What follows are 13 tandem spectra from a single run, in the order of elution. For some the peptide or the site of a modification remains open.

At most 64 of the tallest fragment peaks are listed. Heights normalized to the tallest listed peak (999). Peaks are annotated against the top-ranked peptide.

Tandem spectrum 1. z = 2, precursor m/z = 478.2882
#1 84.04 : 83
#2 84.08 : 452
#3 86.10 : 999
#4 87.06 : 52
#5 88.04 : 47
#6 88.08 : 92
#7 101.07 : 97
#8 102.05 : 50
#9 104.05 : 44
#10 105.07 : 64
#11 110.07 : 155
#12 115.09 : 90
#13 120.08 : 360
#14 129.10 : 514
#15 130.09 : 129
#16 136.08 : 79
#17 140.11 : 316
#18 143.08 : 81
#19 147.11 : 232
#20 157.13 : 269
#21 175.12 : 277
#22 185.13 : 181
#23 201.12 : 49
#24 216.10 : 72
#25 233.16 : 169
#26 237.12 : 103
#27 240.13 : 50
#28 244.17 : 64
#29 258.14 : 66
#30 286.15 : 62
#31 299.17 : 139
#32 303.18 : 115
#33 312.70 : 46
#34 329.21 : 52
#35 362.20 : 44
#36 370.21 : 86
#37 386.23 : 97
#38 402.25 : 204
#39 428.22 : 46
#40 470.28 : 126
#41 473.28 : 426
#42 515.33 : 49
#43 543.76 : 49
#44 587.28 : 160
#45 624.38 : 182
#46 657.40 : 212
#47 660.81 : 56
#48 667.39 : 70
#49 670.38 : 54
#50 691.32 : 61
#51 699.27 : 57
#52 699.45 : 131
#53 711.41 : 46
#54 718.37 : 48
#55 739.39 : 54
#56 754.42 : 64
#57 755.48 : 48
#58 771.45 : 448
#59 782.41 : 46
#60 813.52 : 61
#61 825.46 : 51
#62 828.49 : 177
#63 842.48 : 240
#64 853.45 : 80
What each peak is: y1 +R = 175.12, y2 +Q = 303.18, y3 +V = 402.25, y4 +A = 473.28, y5 +K[Propionyl] = 657.40, y5++ = 329.21, y6 +N = 771.45, y6++ = 386.23, y7 +A = 842.48, b2 +LA = 185.13, b3 +N = 299.17, y2-NH3 = 286.15, y6-NH3 = 754.42, y7-NH3 = 825.46, a2 = 157.13, internal ANK[Propionyl] = 370.21, imm Q-NH3 = 84.04, imm L/I = 86.10, imm N = 87.06, imm Q = 101.07
Proposed peptide: LANK[Propionyl]AVQR, probability 90%

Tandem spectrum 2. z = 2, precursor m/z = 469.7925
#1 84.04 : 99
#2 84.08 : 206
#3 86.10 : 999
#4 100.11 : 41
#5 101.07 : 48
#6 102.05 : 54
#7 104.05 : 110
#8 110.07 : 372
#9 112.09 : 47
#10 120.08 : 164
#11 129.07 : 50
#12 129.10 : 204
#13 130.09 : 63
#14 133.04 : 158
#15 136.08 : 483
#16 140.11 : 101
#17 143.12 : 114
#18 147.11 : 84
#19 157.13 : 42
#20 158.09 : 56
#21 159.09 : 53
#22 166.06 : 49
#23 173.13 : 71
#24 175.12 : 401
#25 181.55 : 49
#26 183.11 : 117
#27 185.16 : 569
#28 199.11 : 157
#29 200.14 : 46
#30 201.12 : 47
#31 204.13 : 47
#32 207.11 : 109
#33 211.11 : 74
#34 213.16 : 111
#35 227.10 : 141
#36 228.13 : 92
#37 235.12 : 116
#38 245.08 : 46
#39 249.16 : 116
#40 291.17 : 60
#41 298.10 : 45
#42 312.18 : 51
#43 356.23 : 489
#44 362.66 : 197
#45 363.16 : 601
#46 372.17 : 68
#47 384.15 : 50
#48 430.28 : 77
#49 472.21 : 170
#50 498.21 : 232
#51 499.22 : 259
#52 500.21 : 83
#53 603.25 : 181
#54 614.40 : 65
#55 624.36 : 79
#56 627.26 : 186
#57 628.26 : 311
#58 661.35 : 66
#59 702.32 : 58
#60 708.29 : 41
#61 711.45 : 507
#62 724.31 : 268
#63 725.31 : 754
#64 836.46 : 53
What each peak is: y1 +R = 175.12, y3 +K[Propionyl]A = 430.28, y4 +K[Propionyl] = 614.40, y5 +P = 711.45, y5++ = 356.23, b2 +LN = 228.13, y1-NH3 = 158.09, b2-NH3 = 211.11, a2 = 200.14, imm L/I = 86.10, imm R-NH3 = 112.09
Proposed peptide: LNPK[Propionyl]K[Propionyl]AR, probability 90%

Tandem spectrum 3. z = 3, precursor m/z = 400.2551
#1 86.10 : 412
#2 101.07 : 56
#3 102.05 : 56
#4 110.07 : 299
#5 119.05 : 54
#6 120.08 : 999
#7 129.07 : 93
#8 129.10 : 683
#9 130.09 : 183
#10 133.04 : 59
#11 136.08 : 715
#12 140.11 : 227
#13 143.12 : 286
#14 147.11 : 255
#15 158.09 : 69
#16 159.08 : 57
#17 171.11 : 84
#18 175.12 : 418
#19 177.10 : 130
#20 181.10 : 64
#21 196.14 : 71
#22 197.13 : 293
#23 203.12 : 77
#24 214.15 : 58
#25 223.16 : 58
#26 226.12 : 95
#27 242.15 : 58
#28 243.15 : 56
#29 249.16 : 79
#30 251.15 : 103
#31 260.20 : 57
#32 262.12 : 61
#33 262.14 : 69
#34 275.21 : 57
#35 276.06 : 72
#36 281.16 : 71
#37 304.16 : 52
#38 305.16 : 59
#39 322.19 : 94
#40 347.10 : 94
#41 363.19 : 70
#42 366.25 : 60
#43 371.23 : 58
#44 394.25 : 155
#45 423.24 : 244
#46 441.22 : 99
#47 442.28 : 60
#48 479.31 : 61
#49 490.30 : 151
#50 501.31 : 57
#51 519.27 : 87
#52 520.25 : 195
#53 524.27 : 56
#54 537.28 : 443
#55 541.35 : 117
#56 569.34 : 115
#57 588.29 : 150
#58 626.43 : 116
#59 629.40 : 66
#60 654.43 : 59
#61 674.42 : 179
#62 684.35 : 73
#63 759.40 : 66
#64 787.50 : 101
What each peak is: y1 +K = 147.11, y2 +K = 275.21, y4 +TN = 490.30, y5 +K[Propionyl] = 674.42, y6 +I = 787.50, y8++ +GI = 479.31, b2 +QI = 242.15, y1-H2O = 129.10, y1-NH3 = 130.09, b3-H2O = 281.16, a1 = 101.07, a2 = 214.15, imm L/I = 86.10
Proposed peptide: QIGIIK[Propionyl]TNKK, probability 75%

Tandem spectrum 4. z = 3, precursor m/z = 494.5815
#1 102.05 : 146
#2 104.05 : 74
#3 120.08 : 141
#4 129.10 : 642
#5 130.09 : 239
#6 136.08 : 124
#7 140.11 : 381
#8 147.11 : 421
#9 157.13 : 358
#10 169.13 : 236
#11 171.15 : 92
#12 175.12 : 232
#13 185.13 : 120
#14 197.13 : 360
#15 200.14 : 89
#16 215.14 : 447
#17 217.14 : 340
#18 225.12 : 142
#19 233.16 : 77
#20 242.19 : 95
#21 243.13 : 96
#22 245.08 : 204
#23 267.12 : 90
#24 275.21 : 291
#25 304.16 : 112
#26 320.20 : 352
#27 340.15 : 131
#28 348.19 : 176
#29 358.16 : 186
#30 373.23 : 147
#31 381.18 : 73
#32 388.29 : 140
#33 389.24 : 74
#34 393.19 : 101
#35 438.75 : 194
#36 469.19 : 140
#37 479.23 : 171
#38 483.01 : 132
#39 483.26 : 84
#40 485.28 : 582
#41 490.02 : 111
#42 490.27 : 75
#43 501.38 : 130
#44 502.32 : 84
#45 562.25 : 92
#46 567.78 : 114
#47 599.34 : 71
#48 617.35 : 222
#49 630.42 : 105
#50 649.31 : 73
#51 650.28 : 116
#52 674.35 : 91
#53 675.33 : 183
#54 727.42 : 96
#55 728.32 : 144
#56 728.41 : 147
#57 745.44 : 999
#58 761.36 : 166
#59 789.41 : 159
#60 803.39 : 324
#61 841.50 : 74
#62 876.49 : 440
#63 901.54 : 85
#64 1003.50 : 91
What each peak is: y1 +K = 147.11, y2 +K = 275.21, y3 +L = 388.29, y8 = 1003.50, y9++ +M = 567.78, y10++ +Y = 649.31, b2 +K[Propionyl]Y = 348.19, b3 +M = 479.23, y1-H2O = 129.10, y1-NH3 = 130.09, a1 = 157.13, a2 = 320.20, imm E = 102.05, imm M = 104.05, imm Y = 136.08
Proposed peptide: K[Propionyl]YMEENDQLKK, probability 80% / [Propionyl]-KYMEENDQLKK, probability 5%
Localization is not certain.

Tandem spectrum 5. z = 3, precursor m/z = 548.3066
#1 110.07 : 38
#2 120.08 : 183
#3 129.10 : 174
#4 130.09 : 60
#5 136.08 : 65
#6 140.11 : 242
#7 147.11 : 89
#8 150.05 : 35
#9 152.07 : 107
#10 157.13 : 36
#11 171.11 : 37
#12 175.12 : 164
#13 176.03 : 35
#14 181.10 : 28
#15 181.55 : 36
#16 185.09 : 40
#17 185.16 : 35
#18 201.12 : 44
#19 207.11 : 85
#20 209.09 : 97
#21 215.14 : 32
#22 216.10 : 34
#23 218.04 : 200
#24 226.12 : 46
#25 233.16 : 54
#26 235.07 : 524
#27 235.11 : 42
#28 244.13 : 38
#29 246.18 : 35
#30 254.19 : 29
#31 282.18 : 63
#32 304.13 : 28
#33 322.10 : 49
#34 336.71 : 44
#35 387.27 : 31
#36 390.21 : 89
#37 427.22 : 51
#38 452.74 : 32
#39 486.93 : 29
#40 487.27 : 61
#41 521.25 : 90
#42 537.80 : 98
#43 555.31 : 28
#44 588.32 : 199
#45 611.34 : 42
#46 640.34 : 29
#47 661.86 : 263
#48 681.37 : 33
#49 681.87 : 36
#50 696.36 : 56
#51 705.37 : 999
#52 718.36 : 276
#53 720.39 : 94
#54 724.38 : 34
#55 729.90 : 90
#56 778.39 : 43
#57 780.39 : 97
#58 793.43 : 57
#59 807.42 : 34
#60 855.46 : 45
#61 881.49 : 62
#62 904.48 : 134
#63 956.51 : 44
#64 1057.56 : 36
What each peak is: y1 +K = 147.11, y2 +V = 246.18, y6 = 720.39, y7 +S = 807.42, y8 +P = 904.48, y8++ = 452.74, y12++ = 681.37, y13++ +P = 729.90, y13+++ = 486.93, b2 +K[Propionyl]P = 282.18, b5 +TLD = 611.34, y1-H2O = 129.10, y1-NH3 = 130.09, a1 = 157.13, a2 = 254.19, imm F = 120.08, y12++ isotope = 681.87
Proposed peptide: K[Propionyl]PTLDKPSPETFVK, probability 75%

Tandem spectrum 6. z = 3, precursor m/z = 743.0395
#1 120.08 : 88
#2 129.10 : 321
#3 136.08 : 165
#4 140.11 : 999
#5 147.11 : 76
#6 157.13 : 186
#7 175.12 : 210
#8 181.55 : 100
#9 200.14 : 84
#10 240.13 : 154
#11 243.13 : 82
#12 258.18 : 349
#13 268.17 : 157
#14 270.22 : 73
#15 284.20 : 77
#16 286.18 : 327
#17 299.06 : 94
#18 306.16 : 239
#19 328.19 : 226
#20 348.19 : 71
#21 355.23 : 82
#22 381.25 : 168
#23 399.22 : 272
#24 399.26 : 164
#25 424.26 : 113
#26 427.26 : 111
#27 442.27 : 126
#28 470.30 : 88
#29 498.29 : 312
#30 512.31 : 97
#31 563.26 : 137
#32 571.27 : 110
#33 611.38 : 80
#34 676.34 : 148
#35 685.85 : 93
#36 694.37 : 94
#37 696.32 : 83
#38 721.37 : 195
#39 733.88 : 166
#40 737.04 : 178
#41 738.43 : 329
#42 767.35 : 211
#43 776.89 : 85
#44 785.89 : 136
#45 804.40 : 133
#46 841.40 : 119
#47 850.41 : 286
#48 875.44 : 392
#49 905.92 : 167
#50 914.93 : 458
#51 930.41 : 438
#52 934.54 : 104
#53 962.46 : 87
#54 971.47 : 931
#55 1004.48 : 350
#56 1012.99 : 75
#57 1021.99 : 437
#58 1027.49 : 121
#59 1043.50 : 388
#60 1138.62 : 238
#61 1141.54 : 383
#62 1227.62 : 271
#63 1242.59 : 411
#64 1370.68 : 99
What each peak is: y1 +R = 175.12, y2 +M = 306.16, y4 +QE = 563.26, y5 +I = 676.34, y6 +Q = 804.40, y7 +A = 875.44, y8 +E = 1004.48, y9 +H = 1141.54, y9++ = 571.27, y10 +T = 1242.59, y11 +K = 1370.68, y11++ = 685.85, y12++ +A = 721.37, y13++ +E = 785.89, y14++ +E = 850.41, y15++ +E = 914.93, y16++ +L = 971.47, y17++ +T = 1021.99, b2 +K[Propionyl]T = 286.18, b3 +L = 399.26, y13-H2O++ = 776.89, y14-H2O++ = 841.40, y15-H2O++ = 905.92, y16-H2O++ = 962.46, y17-H2O++ = 1012.99, b2-H2O = 268.17, b3-H2O = 381.25, a1 = 157.13, a2 = 258.18, prec-H2O+++ = 737.04, internal AK = 200.14, internal LE = 243.13
Proposed peptide: K[Propionyl]TLEEEAKTHEAQIQEMR, probability 90%

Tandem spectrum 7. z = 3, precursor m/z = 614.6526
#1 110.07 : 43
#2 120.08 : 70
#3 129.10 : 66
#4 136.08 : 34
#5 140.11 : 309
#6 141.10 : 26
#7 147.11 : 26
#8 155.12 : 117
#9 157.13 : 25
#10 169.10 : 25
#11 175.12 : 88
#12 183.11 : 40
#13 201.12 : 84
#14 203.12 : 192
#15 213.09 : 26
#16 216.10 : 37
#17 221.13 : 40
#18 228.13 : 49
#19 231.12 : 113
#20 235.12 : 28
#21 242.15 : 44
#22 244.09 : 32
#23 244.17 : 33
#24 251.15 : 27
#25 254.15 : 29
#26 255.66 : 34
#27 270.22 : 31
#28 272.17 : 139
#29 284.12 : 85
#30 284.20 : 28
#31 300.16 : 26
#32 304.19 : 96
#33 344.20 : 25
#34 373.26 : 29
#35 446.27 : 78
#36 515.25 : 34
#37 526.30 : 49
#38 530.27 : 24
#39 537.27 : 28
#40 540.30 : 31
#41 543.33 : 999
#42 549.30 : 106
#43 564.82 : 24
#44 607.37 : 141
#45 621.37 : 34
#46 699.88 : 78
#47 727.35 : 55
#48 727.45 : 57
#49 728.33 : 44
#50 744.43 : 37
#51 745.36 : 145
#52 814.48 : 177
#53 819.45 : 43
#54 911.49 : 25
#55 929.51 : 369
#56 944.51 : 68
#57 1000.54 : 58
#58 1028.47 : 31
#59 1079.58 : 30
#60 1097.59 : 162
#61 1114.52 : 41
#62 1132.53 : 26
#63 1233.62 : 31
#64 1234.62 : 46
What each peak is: y1 +R = 175.12, y4 +GTI = 446.27, y5 +P = 543.33, y5++ = 272.17, y6 +K[Propionyl] = 727.45, y7 +S = 814.48, y8 +D = 929.51, y9 +A = 1000.54, y10 +P = 1097.59, y10++ = 549.30, b2 +VM = 231.12, b3 +L = 344.20, b5 +GE = 530.27, b7 +TN = 745.36, b10 +PAD = 1028.47, y5-NH3 = 526.30, y8-H2O = 911.49, y10-H2O = 1079.58, y10-H2O++ = 540.30, b7-NH3 = 728.33, a2 = 203.12, internal PA-CO = 141.10, internal PA = 169.10, internal TN = 216.10, internal PAD = 284.12, internal LGE = 300.16
Proposed peptide: VMLGETNPADSK[Propionyl]PGTIR, probability 90%

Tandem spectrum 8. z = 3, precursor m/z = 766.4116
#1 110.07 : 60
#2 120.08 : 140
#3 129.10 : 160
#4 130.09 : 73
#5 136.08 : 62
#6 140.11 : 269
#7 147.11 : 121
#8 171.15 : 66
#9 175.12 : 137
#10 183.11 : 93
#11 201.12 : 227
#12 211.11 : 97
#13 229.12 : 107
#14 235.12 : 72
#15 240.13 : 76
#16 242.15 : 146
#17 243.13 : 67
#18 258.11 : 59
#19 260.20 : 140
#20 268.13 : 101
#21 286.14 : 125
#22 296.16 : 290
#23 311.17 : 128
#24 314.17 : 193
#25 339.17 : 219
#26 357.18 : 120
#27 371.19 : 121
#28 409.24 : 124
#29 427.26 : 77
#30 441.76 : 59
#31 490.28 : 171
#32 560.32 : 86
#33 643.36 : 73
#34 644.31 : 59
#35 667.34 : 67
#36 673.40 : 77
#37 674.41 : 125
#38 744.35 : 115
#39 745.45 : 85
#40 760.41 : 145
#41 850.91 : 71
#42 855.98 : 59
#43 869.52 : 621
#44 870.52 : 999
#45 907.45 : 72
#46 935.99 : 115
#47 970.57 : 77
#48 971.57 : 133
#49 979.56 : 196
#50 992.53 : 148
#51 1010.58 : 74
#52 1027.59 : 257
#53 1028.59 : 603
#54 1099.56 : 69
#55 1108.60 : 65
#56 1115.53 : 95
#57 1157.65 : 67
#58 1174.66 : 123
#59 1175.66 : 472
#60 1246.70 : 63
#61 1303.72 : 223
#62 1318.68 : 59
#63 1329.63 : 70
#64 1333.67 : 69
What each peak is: y1 +K = 147.11, y2 +I = 260.20, y6 = 674.41, y7 +A = 745.45, y8++ +H = 441.76, y9 +P = 979.56, y9++ = 490.28, y10 +E = 1108.60, y15++ = 855.98, y16++ +C[Carbamidomethyl] = 935.99, y17++ +L = 992.53, b2 +EK[Propionyl] = 314.17, b3 +L = 427.26, b10 = 1318.68, y1-H2O = 129.10, y1-NH3 = 130.09, b2-H2O = 296.16, b3-H2O = 409.24, prec-H2O+++ = 760.41, imm H = 110.07, imm F = 120.08
Proposed peptide: EK[Propionyl]LC[Carbamidomethyl]FLDKVEPHATIAEIK, probability 90%

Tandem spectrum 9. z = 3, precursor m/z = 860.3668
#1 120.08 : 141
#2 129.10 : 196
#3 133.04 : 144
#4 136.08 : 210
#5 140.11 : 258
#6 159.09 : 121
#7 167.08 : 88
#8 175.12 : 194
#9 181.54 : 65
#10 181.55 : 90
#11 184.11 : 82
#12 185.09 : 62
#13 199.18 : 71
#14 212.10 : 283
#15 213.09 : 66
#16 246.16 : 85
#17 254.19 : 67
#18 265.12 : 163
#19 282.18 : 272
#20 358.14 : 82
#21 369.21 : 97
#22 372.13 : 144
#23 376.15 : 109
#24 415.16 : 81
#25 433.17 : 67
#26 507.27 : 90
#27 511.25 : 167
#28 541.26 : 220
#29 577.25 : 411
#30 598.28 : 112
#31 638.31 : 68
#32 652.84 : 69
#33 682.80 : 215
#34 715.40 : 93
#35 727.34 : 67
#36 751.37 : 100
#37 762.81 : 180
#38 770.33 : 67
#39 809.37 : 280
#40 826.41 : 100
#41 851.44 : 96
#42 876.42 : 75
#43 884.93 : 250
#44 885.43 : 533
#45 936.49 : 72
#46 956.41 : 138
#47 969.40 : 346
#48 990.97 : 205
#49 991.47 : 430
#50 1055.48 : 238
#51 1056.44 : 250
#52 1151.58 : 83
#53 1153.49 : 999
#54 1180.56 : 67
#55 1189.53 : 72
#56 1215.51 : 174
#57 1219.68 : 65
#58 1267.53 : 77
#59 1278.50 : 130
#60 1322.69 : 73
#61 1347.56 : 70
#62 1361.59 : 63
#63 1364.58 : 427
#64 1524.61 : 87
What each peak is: y1 +R = 175.12, y2 +A = 246.16, y4 +NF = 507.27, y5 +M = 638.31, y7 +GN = 809.37, y8 +C[Carbamidomethyl] = 969.40, y9 +S = 1056.44, y10 +P = 1153.49, y10++ = 577.25, y11 +N = 1267.53, y12 +P = 1364.58, y12++ = 682.80, y13 +C[Carbamidomethyl] = 1524.61, y13++ = 762.81, b5 = 511.25, b6 +S = 598.28, b8 +GD = 770.33, b9 +W = 956.41, b10 +V = 1055.48, b11 +C[Carbamidomethyl] = 1215.51, y12-NH3 = 1347.56, internal PS-H2O = 167.08, internal PN-CO = 184.11, internal PS = 185.09, internal PN = 212.10, internal DP = 213.09, internal PK[Propionyl]-CO = 254.19, internal PK[Propionyl] = 282.18, internal PK[Propionyl]S = 369.21, internal C[Carbamidomethyl]PN = 372.13, internal PK[Propionyl]SGD = 541.26, internal PK[Propionyl]SGDW = 727.34, imm F = 120.08, imm C(cam) = 133.04, imm W = 159.09
Proposed peptide: GGDPK[Propionyl]SGDWVC[Carbamidomethyl]PNPSC[Carbamidomethyl]GNMNFAR, probability 80%

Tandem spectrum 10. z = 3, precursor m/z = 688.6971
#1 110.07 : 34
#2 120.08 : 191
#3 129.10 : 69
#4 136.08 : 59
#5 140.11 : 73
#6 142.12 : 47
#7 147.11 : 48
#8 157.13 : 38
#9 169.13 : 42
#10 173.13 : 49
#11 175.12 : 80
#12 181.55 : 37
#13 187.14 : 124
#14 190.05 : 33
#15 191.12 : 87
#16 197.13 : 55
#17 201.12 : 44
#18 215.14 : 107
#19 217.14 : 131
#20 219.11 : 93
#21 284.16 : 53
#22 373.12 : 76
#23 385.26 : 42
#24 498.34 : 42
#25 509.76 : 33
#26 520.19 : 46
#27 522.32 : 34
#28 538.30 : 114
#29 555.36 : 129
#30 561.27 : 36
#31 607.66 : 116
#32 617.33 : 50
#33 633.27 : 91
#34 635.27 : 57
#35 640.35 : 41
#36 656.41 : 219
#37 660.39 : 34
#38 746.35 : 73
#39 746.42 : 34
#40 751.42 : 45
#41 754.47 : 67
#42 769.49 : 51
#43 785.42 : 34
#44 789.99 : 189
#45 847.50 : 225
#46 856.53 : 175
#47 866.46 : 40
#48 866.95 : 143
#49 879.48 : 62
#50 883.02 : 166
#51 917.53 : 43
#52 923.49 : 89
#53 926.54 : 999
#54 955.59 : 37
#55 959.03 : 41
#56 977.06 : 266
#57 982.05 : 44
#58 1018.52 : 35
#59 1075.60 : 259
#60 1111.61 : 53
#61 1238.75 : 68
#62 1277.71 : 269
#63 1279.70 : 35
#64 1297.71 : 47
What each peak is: y1 +K = 147.11, y15++ = 866.95, y16++ +I = 923.49, y17++ +A = 959.03, b2 +FA = 219.11, y1-H2O = 129.10, a2 = 191.12, imm H = 110.07, imm F = 120.08
Proposed peptide: FAIGSQVSEHSIIK[Carbamidomethyl]DFTK, probability 25% / FAIGSQVSEH[Carbamidomethyl]SIIKDFTK, probability 5%
Localization is not certain.

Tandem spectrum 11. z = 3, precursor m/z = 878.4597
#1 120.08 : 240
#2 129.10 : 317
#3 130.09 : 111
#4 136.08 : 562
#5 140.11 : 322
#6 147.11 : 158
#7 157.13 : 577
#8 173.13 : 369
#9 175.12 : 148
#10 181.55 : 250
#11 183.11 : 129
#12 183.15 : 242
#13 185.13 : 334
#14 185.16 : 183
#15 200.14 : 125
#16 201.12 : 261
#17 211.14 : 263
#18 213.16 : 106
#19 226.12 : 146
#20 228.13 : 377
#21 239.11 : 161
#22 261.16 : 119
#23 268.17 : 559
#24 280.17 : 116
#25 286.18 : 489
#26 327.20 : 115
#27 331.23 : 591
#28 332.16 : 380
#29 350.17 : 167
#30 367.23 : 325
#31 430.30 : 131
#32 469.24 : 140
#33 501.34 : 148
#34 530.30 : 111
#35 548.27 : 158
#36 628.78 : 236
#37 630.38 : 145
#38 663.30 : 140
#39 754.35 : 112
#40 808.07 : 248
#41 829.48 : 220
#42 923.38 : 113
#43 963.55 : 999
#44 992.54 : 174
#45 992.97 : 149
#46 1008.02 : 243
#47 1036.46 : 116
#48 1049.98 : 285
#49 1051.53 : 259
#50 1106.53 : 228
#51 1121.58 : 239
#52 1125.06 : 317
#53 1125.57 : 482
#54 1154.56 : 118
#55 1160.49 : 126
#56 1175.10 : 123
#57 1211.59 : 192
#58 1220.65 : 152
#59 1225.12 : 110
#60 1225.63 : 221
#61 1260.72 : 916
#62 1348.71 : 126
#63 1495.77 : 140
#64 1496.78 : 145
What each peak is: y1 +K = 147.11, y2 +K[Propionyl] = 331.23, y3 +V = 430.30, y4 +A = 501.34, y5 +E = 630.38, y7 +AQ = 829.48, y8 +Y = 992.54, y9 +E = 1121.58, y10 +V = 1220.65, y11 +Q = 1348.71, y12 +F = 1495.77, y17++ = 1008.02, y18++ +S = 1051.53, y19++ +F = 1125.06, y21++ +TV = 1225.12, b2 +AI = 185.13, b3 +T = 286.18, y1-H2O = 129.10, y1-NH3 = 130.09, b3-H2O = 268.17, b4-H2O = 367.23, a2 = 157.13, internal FSP = 332.16, imm F = 120.08, imm Y = 136.08, y19++ isotope = 1125.57, y21++ isotope = 1225.63, y12 isotope = 1496.78
Proposed peptide: AITVFSPDGHLFQVEYAQEAVK[Propionyl]K, probability 90%

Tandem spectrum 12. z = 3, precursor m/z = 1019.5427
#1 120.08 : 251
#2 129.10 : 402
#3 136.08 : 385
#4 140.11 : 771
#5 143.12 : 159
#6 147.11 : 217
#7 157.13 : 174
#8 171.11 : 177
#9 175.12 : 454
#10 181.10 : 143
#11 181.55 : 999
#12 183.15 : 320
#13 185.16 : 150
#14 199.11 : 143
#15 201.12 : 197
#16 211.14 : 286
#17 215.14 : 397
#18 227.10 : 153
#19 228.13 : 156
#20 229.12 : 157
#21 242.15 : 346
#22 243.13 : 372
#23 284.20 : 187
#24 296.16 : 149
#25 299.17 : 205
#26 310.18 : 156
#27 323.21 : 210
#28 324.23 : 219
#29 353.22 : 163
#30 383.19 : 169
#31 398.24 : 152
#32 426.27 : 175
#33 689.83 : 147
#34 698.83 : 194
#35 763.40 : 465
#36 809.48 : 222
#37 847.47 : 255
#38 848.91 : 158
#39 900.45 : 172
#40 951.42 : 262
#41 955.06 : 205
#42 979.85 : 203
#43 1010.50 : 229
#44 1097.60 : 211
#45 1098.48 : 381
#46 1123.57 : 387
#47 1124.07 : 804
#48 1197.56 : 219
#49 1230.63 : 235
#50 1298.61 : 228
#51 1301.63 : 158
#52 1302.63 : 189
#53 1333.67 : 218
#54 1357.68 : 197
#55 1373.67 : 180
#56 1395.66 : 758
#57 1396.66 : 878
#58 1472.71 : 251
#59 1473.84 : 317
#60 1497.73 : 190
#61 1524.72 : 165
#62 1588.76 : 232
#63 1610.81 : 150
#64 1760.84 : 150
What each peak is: y1 +K = 147.11, y2 +Y = 310.18, y7 = 763.40, y8 +H = 900.45, y11 +C[Carbamidomethyl]LQ = 1301.63, y20++ = 1123.57, b2 +GI = 171.11, b3 +L = 284.20, b7 = 809.48, y1-H2O = 129.10, y9-H2O = 1010.50, a2 = 143.12, imm Y = 136.08, y20++ isotope = 1124.07, y11 isotope = 1302.63
Proposed peptide: GILQK[Propionyl]NVPILYTASQAC[Carbamidomethyl]LQHPDVAAYK selected as M+2, probability 40%

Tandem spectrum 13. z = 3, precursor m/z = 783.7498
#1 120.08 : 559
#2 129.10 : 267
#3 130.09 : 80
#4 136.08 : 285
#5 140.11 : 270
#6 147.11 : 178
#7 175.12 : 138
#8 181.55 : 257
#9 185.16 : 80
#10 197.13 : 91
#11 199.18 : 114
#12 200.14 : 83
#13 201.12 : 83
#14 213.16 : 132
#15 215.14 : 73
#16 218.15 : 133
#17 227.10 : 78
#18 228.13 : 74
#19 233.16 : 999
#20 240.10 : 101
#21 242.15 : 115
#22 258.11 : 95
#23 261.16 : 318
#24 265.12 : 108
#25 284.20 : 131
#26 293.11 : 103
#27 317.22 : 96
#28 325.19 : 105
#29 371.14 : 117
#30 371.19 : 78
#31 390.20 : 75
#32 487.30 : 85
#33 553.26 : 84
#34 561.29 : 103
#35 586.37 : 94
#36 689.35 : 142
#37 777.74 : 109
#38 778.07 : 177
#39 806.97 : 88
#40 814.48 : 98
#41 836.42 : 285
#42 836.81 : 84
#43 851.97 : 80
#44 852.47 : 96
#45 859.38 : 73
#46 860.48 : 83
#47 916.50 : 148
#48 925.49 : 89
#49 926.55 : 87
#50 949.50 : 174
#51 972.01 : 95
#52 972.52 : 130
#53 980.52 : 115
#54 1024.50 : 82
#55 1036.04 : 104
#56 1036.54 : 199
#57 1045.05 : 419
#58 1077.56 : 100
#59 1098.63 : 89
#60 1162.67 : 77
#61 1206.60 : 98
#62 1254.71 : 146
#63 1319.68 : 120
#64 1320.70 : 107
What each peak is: y1 +K = 147.11, y2 +A = 218.15, y3 +V = 317.22, y5 +DE = 561.29, y6 +Q = 689.35, y7 +F = 836.42, y8 +L = 949.50, y9 +Q = 1077.56, y10 +E = 1206.60, y11 +L = 1319.68, y14++ +K[Propionyl]AK = 851.97, y15++ +E = 916.50, y16++ +Q = 980.52, y17++ +E = 1045.05, b2 +FI = 261.16, b3 +E = 390.20, y1-H2O = 129.10, y1-NH3 = 130.09, y2-H2O = 200.14, y2-NH3 = 201.12, y16-NH3++ = 972.01, y17-H2O++ = 1036.04, y17-NH3++ = 1036.54, a2 = 233.16, prec-NH3+++ = 778.07, internal EQ-H2O = 240.10, internal QL = 242.15, internal EQ = 258.11, internal IEQ = 371.19, imm F = 120.08, y14++ isotope = 852.47, y16-NH3++ isotope = 972.52
Proposed peptide: FIEQEK[Propionyl]AKLEQLFQDEVAK, probability 75% / FIEQEKAK[Propionyl]LEQLFQDEVAK, probability 10%
Localization is not certain.

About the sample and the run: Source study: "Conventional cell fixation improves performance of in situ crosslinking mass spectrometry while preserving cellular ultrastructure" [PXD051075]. Species listed for the study: Escherichia coli and Homo sapiens. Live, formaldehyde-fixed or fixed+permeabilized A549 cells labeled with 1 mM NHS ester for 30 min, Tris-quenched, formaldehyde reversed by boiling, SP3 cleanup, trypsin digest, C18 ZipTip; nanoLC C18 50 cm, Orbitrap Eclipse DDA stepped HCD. Conditions of this sample: strain: A549; material: cells; treatment: no fixation; dose: 1 mM labeling reagent; time: 30 min labeling; medium: Ham's F-12K with 10% FBS. The proteins had been digested by trypsin. Spectra were recorded on Orbitrap Eclipse using HCD fragmentation.